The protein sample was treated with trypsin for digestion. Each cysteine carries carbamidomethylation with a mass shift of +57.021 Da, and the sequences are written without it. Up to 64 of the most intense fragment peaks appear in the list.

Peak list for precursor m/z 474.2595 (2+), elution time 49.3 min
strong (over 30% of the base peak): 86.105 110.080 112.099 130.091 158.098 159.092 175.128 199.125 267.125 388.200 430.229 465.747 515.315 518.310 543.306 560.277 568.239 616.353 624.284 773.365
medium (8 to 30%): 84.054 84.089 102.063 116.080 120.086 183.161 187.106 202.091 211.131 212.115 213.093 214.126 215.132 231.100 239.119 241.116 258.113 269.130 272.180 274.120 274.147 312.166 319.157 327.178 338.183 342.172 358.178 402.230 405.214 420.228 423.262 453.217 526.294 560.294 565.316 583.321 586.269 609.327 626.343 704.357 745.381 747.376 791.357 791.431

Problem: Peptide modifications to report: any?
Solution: Negative.

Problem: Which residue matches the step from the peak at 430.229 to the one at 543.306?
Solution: Observed 113.077, residue mass 113.084, matched to leucine or isoleucine (L/I).

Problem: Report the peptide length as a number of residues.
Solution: It contains 7 residues.

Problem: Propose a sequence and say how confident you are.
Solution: RSWLTER
Reliability: 0.99

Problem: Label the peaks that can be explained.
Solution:
158.098,y1-NH3
159.092,W immonium
388.200,y3-NH3
402.230,a3
405.214,y3
430.229,b3
465.747,parent-NH3²⁺
515.315,a4
518.310,y4
526.294,b4-NH3
543.306,b4
626.343,b5-H2O
704.357,y5
773.365,b6
791.431,y6

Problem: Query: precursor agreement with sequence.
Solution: The m/z should be 474.2565 in theory, so the error is +6.3 ppm.

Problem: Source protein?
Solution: Carbonic anhydrase (cynT, O24855, Helicobacter pylori), residues 150 to 156.

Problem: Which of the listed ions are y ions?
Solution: y3, y4, y5 and y6.

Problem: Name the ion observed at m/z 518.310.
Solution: Identity of m/z 518.310: y4 - the last 4 residues (LTER), charge 1+.